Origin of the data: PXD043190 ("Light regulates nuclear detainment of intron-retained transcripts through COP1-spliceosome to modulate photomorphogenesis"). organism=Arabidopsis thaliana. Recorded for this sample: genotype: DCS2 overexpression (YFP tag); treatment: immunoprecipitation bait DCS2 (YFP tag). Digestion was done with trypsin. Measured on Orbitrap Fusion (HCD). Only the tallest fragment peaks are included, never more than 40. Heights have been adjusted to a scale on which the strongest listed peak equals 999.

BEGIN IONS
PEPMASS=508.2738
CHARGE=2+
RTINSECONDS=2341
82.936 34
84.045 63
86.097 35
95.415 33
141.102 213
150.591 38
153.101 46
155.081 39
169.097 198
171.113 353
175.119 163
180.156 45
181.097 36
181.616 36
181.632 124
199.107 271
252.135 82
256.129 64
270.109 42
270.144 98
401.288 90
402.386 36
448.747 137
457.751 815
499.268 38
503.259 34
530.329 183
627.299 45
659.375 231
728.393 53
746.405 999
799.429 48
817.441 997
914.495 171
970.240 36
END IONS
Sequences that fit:
#1 TPASEELLR (near certain)
Molecular formula: C43H74N12O16 | Precursor error: -1.5 ppm | Measured neutral mass: 1014.533 Da | Order not fixed by the main ion series: none
Peaks accounted for: 175.119 is y1, 401.288 is y3, 530.329 is y4, 659.375 is y5, 746.405 is y6, 817.441 is y7, 914.495 is y8, 457.751 is y8++, 199.107 is b2, 270.144 is b3, 728.393 is y6-H2O, 799.429 is y7-H2O, 448.747 is y8-H2O++, 181.097 is b2-H2O, 252.135 is b3-H2O, 171.113 is a2, 499.268 is parent-H2O++, 141.102 is internal PA-CO, 169.097 is internal PA, 256.129 is internal PAS, 627.299 is internal PASEEL, 84.045 is immonium E-H2O, 86.097 is immonium L/I